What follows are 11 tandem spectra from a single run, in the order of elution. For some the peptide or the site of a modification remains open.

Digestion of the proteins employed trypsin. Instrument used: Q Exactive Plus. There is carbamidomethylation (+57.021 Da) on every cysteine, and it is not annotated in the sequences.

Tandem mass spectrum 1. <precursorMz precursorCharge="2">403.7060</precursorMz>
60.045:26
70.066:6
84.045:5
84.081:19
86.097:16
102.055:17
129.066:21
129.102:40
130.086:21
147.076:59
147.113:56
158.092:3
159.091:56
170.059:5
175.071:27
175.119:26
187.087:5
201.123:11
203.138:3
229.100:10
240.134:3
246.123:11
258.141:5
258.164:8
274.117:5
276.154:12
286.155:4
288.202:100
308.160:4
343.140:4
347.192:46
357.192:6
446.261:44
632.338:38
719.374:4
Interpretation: SSWVAEK (confidence 0.99)
Explained peaks: 60.045 (a1); 84.045 (E-18 immonium); 84.081 (K-17 immonium); 102.055 (E immonium); 129.102 (y1-18); 130.086 (y1-17); 147.076 (a2); 147.113 (y1); 159.091 (W immonium); 175.071 (b2); 246.123 (SW-28 internal); 258.141 (y2-18); 274.117 (SW internal); 276.154 (y2); 286.155 (WV internal); 308.160 (y5-17^2); 343.140 (b3-18); 347.192 (y3); 357.192 (WVA internal); 446.261 (y4); 632.338 (y5); 719.374 (y6)

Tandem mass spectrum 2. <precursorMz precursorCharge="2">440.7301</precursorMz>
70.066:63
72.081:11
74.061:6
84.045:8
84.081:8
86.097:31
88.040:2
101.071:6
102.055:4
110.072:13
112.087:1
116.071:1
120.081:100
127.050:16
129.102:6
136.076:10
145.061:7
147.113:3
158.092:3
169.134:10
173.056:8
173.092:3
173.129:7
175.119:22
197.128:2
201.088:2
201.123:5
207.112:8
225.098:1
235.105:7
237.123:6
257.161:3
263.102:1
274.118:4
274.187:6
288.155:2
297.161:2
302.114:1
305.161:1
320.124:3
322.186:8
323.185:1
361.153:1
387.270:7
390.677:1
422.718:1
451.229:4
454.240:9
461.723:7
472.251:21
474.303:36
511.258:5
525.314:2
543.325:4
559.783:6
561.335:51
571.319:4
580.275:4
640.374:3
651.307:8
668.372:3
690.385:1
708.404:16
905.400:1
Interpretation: GDFSSLVR (confidence 0.99)
Explained peaks: 72.081 (V immonium); 86.097 (L/I immonium); 88.040 (D immonium); 112.087 (R-17 immonium); 120.081 (F immonium); 145.061 (a2); 158.092 (y1-17); 173.056 (b2); 173.129 (SL-28 internal); 175.119 (y1); 201.123 (SL internal); 257.161 (y2-17); 263.102 (DF internal); 274.187 (y2); 288.155 (SSL internal); 302.114 (b3-18); 320.124 (b3); 387.270 (y3); 474.303 (y4); 543.325 (y5-18); 561.335 (y5); 708.404 (y6)

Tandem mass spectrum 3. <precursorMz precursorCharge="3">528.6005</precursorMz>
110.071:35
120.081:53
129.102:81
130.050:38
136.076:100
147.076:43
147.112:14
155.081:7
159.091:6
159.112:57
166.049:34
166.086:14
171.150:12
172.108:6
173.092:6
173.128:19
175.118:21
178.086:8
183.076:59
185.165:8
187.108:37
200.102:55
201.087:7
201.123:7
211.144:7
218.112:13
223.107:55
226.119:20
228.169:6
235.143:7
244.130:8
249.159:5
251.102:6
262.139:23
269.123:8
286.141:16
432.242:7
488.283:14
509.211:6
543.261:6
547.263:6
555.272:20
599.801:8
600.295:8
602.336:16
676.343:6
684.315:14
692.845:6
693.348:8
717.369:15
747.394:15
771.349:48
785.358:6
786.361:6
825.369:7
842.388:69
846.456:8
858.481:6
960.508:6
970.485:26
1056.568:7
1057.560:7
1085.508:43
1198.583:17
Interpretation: AQSVIDKASETLTAQ, carrying a sodium ion in place of a proton (+21.982 Da) at an undetermined site (confidence 0.90)
Explained peaks: 130.050 (y1-17); 147.076 (y1); 172.108 (a2); 183.076 (b2-17); 200.102 (b2); 201.087 (y2-17); 218.112 (y2); 269.123 (b3-18); 432.242 (y4); 543.261 (y10^2); 599.801 (y11^2); 684.315 (y6); 692.845 (y13^2); 693.348 (y13^2 iso1); 771.349 (y7); 825.369 (y8-17); 842.388 (y8); 970.485 (y9); 1085.508 (y10); 1198.583 (y11)

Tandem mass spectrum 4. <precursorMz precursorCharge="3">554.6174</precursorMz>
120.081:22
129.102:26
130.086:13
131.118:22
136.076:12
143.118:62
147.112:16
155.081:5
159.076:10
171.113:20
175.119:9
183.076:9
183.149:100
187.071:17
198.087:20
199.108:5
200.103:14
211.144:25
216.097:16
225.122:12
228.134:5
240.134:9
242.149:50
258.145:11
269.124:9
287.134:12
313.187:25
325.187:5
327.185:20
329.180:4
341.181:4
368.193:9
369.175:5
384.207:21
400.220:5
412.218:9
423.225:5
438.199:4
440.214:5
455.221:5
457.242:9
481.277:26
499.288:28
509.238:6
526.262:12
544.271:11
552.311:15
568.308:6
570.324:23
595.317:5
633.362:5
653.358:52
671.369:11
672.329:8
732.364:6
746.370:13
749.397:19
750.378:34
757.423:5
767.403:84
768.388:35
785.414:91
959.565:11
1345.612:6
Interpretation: GLGEADCGLRPLFEK (confidence 0.80)
Explained peaks: 120.081 (F immonium); 129.102 (y1-18); 130.086 (y1-17); 143.118 (a2); 147.112 (y1); 171.113 (b2); 228.134 (b3); 258.145 (y2-18); 423.225 (y3); 633.362 (y5); 746.370 (y13^2); 959.565 (y8)

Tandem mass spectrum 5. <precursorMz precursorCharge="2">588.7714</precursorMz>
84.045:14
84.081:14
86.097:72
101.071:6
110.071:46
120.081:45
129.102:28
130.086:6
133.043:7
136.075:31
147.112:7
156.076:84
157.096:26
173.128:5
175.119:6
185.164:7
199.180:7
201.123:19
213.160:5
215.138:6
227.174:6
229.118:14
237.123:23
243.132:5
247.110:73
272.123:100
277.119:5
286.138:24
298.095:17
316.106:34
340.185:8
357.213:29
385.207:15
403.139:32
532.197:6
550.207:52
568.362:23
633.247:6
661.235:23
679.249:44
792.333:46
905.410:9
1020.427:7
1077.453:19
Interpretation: VGDLLEFSCH (confidence 0.99)
Explained peaks: 84.045 (E-18 immonium); 86.097 (L/I immonium); 110.071 (H immonium); 120.081 (F immonium); 129.102 (a2); 133.043 (C(cam) immonium); 156.076 (y1); 157.096 (b2); 199.180 (LL-28 internal); 201.123 (DL-28 internal); 215.138 (LE-28 internal); 227.174 (LL internal); 229.118 (DL internal); 243.132 (LE internal); 272.123 (b3); 277.119 (EF internal); 286.138 (GDL internal); 298.095 (y2-18); 316.106 (y2); 357.213 (a4); 385.207 (b4); 403.139 (y3); 532.197 (y4-18); 550.207 (y4); 661.235 (y5-18); 679.249 (y5); 792.333 (y6); 905.410 (y7)

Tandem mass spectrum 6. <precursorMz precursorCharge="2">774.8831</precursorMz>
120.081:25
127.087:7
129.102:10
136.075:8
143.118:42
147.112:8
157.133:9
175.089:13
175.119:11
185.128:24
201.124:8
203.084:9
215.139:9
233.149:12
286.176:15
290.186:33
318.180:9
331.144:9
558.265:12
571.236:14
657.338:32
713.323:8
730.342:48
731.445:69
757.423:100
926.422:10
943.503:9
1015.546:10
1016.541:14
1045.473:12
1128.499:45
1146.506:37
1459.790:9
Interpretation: AMQGGLVGSDETVALT (confidence 0.90)
Explained peaks: 175.089 (a2); 203.084 (b2); 215.139 (y2-18); 233.149 (y2); 286.176 (y3-18); 331.144 (b3); 558.265 (b6); 657.338 (b7); 1045.473 (b11); 1128.499 (b12-18); 1146.506 (b12)

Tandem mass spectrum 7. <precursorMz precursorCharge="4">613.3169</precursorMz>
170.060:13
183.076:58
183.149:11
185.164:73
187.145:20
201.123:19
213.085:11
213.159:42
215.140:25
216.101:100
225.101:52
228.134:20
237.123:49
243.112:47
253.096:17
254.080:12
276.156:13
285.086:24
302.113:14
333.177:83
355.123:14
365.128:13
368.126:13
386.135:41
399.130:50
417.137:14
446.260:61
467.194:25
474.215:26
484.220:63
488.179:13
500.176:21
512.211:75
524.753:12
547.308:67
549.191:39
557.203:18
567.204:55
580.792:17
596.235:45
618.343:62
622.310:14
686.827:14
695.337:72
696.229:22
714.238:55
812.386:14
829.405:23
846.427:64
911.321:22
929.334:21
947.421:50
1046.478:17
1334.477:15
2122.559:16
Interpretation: VLETHDDHVITEVLNNATIGEK with an M+3 precursor (confidence 0.90)
Explained peaks: 185.164 (a2); 213.159 (b2); 276.156 (y2); 333.177 (y3); 446.260 (y4); 474.215 (b8^2); 547.308 (y5); 618.343 (y6); 695.337 (b6); 829.405 (y8-17); 846.427 (y8); 947.421 (b8); 1046.478 (b9)

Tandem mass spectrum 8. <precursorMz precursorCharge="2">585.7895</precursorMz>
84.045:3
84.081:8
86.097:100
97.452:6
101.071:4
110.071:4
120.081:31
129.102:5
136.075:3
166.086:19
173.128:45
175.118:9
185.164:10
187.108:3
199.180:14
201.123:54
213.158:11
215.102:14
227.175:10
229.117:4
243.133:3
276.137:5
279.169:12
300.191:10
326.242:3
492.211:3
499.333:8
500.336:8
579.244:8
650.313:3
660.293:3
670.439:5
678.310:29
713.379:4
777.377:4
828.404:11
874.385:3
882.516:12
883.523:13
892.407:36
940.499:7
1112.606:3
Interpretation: M[+15.9949]KTDSVVDLF (confidence 0.99)
Explained peaks: 84.081 (K-17 immonium); 86.097 (L/I immonium); 120.081 (F immonium); 166.086 (y1); 187.108 (SV internal); 201.123 (DL-28 internal); 215.102 (VD internal); 229.117 (DL internal); 276.137 (b2); 279.169 (y2); 492.211 (b4); 579.244 (b5); 650.313 (a6); 660.293 (b6-18); 678.310 (b6); 713.379 (b7-64); 777.377 (b7); 828.404 (b8-64); 892.407 (b8)

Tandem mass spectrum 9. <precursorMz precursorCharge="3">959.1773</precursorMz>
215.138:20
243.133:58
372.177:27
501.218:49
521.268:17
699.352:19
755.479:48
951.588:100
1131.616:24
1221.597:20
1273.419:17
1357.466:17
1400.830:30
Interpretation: LEEELPITACGVYTYGKPVPGLVTLR (confidence 0.90)
Explained peaks: 215.138 (a2); 243.133 (b2); 372.177 (b3); 501.218 (b4); 755.479 (y7); 951.588 (y9); 1131.616 (y21^2); 1400.830 (y13)

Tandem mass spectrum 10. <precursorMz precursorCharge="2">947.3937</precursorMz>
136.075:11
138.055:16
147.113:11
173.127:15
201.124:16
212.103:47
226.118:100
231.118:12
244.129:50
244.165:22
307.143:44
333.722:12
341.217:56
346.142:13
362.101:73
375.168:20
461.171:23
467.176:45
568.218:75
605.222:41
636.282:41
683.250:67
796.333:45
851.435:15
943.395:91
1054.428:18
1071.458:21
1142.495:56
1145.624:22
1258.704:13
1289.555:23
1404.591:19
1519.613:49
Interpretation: [+43.0058]-TVMDDFAQFLDTCCK (confidence 0.90)
Explained peaks: 147.113 (y1); 226.118 (b2-18); 231.118 (VM internal); 244.129 (b2); 307.143 (y2); 346.142 (VMD internal); 362.101 (MDD internal); 375.168 (b3); 461.171 (VMDD internal); 467.176 (y3); 568.218 (y4); 605.222 (b5); 636.282 (y10-18^2); 683.250 (y5); 796.333 (y6); 943.395 (y7); 1054.428 (y8-17); 1071.458 (y8); 1142.495 (y9); 1289.555 (y10); 1404.591 (y11); 1519.613 (y12)

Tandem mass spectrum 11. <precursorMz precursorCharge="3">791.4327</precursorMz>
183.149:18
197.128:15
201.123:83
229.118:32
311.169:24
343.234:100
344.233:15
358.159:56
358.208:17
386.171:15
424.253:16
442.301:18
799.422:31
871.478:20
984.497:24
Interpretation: DIEVLEGMPLFAELSGNLVPVK with an M+2 precursor (confidence 0.60)
Explained peaks: 197.128 (VP internal); 201.123 (a2); 229.118 (b2); 343.234 (y3); 358.159 (b3); 424.253 (NLVP internal); 442.301 (y4); 799.422 (y15-17^2)